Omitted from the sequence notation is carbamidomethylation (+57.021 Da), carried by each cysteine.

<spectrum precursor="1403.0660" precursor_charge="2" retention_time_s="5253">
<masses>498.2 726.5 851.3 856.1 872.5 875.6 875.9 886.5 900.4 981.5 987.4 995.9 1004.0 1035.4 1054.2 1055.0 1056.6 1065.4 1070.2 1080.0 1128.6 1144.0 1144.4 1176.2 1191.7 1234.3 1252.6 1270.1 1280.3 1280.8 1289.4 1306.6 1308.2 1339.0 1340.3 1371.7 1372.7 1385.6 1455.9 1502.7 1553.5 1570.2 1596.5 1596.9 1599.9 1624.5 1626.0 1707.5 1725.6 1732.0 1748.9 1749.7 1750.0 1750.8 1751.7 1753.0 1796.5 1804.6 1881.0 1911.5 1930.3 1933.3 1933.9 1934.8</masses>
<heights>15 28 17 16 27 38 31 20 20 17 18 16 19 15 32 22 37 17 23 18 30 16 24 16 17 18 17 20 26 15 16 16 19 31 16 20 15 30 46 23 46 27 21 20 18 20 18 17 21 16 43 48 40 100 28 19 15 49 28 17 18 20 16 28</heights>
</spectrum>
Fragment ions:
  872.5 y(7)
  987.4 y(8) +D
  1553.5 y(13)
  1725.6 y(15) +TA
  1289.4 y(22) 2+
  726.5 b(6)
  1252.6 b(11)
  1933.9 b(17)
Rank 1: DLHAECPAWTAGGECYDNPGFM(+15.99)YK - high, 90%
Modified residues: oxidation on M22 | Theoretical neutral mass: 2804.1305 Da | Mass error: -4.7 ppm | Source protein: ShKT domain-containing protein (AB1Y20_023137, A0AB34JDI6) | Position in protein: 135-158 | Measured neutral mass: 2804.117 Da | Stretches of unproven order: D1-L2, H3-C6, P7-W9, T10-A11, G12-Y16, N18-K24

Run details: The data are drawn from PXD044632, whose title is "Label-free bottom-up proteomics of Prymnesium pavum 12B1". The sample analysed here came from Prymnesium parvum. Recorded for this sample: strain: 12B1; material: lyophilized cell pellet; extract: tryptic peptides (urea/SDS lysate). Peptides were generated by digestion with trypsin. Fragment spectra were generated by CID and measured on Orbitrap Fusion. Fragments were measured at unit resolution, so match them within 0.5 m/z.